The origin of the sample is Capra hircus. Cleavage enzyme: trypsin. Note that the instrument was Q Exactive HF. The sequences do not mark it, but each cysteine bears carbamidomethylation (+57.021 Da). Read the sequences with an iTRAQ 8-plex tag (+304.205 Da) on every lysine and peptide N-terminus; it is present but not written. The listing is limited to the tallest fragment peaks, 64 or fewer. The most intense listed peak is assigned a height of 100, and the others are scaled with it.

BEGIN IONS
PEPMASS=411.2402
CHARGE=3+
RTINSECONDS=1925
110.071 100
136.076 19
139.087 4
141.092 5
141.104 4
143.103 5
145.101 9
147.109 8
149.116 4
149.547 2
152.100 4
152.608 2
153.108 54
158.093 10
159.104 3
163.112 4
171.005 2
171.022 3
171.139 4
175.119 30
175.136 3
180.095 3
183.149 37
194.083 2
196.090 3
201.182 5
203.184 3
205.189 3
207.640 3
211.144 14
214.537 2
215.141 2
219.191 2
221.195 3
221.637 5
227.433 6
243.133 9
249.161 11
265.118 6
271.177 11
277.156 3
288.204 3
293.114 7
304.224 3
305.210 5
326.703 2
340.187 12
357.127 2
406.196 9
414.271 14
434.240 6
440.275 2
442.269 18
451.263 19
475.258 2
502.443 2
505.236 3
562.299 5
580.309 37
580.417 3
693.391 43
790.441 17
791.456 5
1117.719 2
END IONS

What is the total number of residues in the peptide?
A total of 7 residues.

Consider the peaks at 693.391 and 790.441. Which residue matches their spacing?
Gap 97.050: proline (P), residue mass 97.053.

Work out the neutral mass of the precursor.
1230.699 Da, where the mass equals 3 times (m/z − 1.00728).

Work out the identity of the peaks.
y1+ = 175.119 | y2+ = 288.204 | y3+ = 451.263 | y4+ = 580.309 | y5+ = 693.391 | y6+ = 790.441 | b1+ = 442.269 | b1++ = 221.637 | b3++ = 326.703 | y1-NH3+ = 158.093 | y2-NH3+ = 271.177 | y3-NH3+ = 434.240 | y4-H2O+ = 562.299 | a1+ = 414.271 | int. PL-CO = 183.149 | int. PL = 211.144 | int. LE = 243.133 | int. YL-CO = 249.161 | int. EY-CO = 265.118 | int. YL = 277.156 | int. EY = 293.114 | int. PLE = 340.187 | int. LEY = 406.196 | H immonium = 110.071 | Y immonium = 136.076 | tag ion = 305.210

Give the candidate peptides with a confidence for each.
HPLEYLR, very strong

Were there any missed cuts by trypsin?
No missed sites.

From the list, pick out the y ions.
y1, y2, y3, y4, y5 and y6.